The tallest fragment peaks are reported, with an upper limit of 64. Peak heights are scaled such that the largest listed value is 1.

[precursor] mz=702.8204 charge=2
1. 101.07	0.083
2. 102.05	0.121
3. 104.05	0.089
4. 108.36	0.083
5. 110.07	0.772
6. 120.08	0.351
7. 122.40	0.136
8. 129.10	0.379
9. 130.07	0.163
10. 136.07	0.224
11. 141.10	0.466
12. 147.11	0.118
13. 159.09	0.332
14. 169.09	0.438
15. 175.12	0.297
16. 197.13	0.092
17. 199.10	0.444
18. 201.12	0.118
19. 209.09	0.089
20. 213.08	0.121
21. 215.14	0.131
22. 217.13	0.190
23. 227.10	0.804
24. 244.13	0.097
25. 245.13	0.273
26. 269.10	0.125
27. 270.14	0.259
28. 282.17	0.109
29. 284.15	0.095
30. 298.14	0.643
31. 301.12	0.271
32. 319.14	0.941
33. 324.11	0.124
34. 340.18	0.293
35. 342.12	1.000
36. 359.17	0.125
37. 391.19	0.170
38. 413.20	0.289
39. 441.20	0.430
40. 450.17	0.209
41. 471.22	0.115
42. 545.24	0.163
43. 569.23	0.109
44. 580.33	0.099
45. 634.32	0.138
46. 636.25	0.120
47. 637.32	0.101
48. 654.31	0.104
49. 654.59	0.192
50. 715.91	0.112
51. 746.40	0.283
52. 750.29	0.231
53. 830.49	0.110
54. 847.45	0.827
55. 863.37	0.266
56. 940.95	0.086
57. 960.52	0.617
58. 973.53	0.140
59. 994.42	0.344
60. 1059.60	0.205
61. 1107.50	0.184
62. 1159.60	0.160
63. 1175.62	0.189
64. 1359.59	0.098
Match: APEIMLNWMHY, 99%
Chemical formula: C65H93N15O16S2 | Calculated mass: 1403.6366 Da | Precursor mass error: -7.4 ppm | Intensity explained: 39% | Bond coverage: 8 of 10 | Specificity: one end was not made by the enzyme
Identified fragments:
  319.14 y2
  450.17 y3
  636.25 y4
  750.29 y5
  863.37 y6
  994.42 y7
  1107.50 y8
  169.09 b2
  298.14 b3
  301.12 y2-H2O
  141.10 a2
  270.14 a3
  340.18 int(PEI)
  359.17 int(MLN)
  545.24 int(MLNW)
  102.05 immonium E
  104.05 immonium M
  110.07 immonium H
  136.07 immonium Y
  159.09 immonium W

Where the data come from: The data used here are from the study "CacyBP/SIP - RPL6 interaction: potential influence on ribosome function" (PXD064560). Species: Mus musculus. The digesting enzyme was trypsin.